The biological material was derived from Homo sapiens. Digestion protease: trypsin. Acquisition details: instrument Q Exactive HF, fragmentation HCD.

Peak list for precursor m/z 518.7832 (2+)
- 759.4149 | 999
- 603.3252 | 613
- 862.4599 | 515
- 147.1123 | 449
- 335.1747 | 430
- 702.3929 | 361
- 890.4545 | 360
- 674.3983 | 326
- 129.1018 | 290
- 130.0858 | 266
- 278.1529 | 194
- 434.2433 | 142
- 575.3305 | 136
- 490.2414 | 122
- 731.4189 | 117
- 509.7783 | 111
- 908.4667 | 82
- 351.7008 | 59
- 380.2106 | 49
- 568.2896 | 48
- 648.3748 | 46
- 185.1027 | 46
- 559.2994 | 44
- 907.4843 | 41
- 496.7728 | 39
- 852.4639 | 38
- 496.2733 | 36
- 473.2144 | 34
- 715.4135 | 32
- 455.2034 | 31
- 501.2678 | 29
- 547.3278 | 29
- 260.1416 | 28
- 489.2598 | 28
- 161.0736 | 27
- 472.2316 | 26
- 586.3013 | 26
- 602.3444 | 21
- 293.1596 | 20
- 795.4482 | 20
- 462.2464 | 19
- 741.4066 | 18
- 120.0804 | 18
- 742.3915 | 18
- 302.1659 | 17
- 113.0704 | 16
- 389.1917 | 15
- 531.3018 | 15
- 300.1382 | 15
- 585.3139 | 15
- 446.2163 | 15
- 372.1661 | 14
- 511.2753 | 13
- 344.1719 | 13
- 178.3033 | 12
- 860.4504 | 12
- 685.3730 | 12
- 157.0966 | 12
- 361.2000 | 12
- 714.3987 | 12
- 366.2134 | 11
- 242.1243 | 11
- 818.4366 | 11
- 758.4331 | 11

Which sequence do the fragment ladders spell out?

The precursor ion (m/z 518.7832, charge 2+) has a neutral mass of 1035.552 Da.

Reading the y ions from the C-terminus, with water plus a proton (19.018) as the start:
y1 147.1123: +128.0945 = K
y2 278.1529: +131.0406 = M
y3 335.1747: +57.0218 = G
y4 434.2433: +99.0686 = V
y5 547.3278: +113.0845 = L/I
y6 648.3748: +101.0470 = T
y7 795.4482: +147.0734 = F
y8 852.4639: +57.0157 = G
Gap from the last y ion to MH+: 184.10 = a gap that could be P + S

b ladder as read from the N-terminus, with a proton (1.007) as the base:
b? 185.1027: +184.0954 = a gap that could be P + S
b? 242.1243: +57.0216 = G
b? 389.1917: +147.0674 = F
b? 490.2414: +101.0497 = T
b? 603.3252: +113.0838 = L/I
b? 702.3929: +99.0677 = V
b? 759.4149: +57.0220 = G
b? 890.4545: +131.0396 = M
The whole peptide (MH+ - H2O) lies 128.09 above the last b ion, matching K

These singly charged ions give only part of the sequence: [gap 184.0954]GFTLVGMK. I and L are not distinguished.

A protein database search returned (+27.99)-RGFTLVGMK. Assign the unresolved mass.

184.0954 = (+27.99)-R (calculated 184.096)
The whole peptide comes to 1035.554 Da, against 1035.552 measured.

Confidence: highly likely
Marked peaks: y1 (147.11), y2 (278.15), y3 (335.17), y4 (434.24), y5 (547.33), y6 (648.37), y7 (795.45), y8 (852.46), b1 (185.10), b2 (242.12), b3 (389.19), b4 (490.24), b5 (603.33), b5++ (302.17), b6 (702.39), b6++ (351.70), b7 (759.41), b7++ (380.21), b8 (890.45), y1-H2O (129.10), y1-NH3 (130.09), y2-H2O (260.14), b3-NH3 (372.17), b4-H2O (472.23), b4-NH3 (473.21), b5-H2O (585.31), b5-NH3 (586.30), b5-H2O++ (293.16), b6-NH3 (685.37), b7-H2O (741.41), b7-NH3 (742.39), a3 (361.20), a4 (462.25), a5 (575.33), a6 (674.40), a7 (731.42), a8 (862.46), p-H2O++ (509.78), int. VG (157.10), immonium F (120.08)